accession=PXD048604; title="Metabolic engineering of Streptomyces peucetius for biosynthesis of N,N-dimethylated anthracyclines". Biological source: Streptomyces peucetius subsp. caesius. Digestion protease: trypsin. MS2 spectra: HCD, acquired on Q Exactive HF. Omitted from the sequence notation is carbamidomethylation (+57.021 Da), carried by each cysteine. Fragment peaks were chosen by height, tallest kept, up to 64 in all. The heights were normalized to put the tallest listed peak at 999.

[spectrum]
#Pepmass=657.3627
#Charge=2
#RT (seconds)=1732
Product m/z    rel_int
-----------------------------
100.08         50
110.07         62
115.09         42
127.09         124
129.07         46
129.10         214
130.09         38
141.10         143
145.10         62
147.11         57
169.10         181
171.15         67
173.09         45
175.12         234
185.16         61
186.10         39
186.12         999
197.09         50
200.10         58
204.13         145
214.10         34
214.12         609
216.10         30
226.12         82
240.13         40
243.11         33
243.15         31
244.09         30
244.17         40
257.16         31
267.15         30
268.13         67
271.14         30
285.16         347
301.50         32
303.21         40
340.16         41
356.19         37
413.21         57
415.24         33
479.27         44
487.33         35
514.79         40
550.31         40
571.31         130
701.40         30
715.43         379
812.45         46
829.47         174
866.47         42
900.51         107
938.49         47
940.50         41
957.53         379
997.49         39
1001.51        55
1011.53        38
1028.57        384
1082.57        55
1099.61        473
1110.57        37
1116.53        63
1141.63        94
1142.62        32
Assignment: ATPEERAELLGK - 0.55 / other - 0.45
Labelled peaks:
- 129.10: y1-H2O
- 130.09: y1-NH3
- 145.10: a2
- 147.11: y1
- 173.09: b2
- 186.12: y2-H2O
- 204.13: y2
- 571.31: y10 2+
- 997.49: b9
- 1110.57: b10
- 1141.63: y10